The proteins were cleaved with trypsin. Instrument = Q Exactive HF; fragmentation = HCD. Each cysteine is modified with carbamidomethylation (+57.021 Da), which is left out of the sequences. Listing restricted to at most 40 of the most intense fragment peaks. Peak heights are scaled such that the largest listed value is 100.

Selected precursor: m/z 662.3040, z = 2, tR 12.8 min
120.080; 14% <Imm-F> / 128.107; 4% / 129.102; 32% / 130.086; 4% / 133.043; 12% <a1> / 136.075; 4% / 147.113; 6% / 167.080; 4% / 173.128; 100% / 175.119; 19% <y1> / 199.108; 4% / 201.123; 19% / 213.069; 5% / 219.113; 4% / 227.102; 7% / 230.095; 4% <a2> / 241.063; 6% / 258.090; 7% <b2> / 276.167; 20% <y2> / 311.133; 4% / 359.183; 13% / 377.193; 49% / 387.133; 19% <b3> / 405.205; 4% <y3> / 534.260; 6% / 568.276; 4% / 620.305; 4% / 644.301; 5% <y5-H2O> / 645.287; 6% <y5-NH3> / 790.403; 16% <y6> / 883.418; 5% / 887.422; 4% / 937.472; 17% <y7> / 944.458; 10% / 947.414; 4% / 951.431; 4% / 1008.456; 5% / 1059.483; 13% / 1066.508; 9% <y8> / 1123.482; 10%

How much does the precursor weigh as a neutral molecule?
1322.593 Da, i.e. (m/z − 1.00728) × 2.

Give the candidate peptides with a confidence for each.
CPEFKQEETR, very strong

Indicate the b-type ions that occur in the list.
b2 and b3.

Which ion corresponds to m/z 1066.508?
m/z 1066.508 is y8: the last 8 residues (EFKQEETR), charge 1+.

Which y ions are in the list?
y1, y2, y3, y6, y7 and y8.

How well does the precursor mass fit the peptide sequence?
With a calculated m/z of 662.3035, the error comes to +0.7 ppm.